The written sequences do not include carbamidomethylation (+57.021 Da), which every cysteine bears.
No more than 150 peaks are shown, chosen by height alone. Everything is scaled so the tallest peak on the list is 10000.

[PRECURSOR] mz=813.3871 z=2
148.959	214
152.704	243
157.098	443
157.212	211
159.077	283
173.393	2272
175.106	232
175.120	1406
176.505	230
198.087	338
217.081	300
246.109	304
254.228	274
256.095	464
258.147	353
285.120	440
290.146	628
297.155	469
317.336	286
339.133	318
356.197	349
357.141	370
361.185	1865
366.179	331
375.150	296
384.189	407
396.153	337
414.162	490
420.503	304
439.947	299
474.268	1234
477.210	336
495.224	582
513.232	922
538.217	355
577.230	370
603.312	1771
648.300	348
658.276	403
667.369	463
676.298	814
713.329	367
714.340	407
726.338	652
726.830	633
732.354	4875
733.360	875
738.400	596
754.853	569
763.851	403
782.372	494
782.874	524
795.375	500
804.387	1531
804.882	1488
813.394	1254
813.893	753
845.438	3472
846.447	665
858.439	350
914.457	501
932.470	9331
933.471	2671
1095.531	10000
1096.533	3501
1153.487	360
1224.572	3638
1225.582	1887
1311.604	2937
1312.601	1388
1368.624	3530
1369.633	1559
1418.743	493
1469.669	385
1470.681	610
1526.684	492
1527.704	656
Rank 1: VGTGSEYSIEEIADR
ID confidence: firm
Monoisotopic mass: 1624.7580 Da
Error: +1.0 ppm
Intensity explained: 80%
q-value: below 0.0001
Peptide ends: one end was not made by the enzyme
Stretches of unproven order: none
Assigned peaks: b2 (157.098); GT internal (159.077); y1 (175.120); SE internal (217.081); TGS internal (246.109); b3 (258.147); y2 (290.146); b4-H2O (297.155); y3 (361.185); TGSE internal (375.150); b5-H2O (384.189); y4 (474.268); b6-H2O (513.232); y5 (603.312); b7-H2O (676.298); y6-H2O (714.340); y13-H2O++ (726.338); y13-NH3++ (726.830); y6 (732.354); y6 M+1 (733.360); y14-H2O++ (754.853); y14++ (763.851); parent-H2O++ (804.387); parent-H2O++ M+1 (804.882); y7 (845.438); y7 M+1 (846.447); y8-H2O (914.457); y8 (932.470); y8 M+1 (933.471); y9 (1095.531); y9 M+1 (1096.533); y10 (1224.572); y10 M+1 (1225.582); y11 (1311.604); y11 M+1 (1312.601); y12 (1368.624); y12 M+1 (1369.633); y13 (1469.669); y13 M+1 (1470.681); y14 (1526.684)

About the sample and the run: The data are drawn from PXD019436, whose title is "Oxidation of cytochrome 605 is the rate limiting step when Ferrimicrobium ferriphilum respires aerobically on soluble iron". Sample species: Ferrimicrobium acidiphilum DSM 19497. Experimental condition: run type: fraction series; strain: DSM 19497; material: cells; fraction: basic reverse phase fraction 04. Peptides were generated by digestion with trypsin. MS instrument: Orbitrap Fusion | fragmentation: HCD.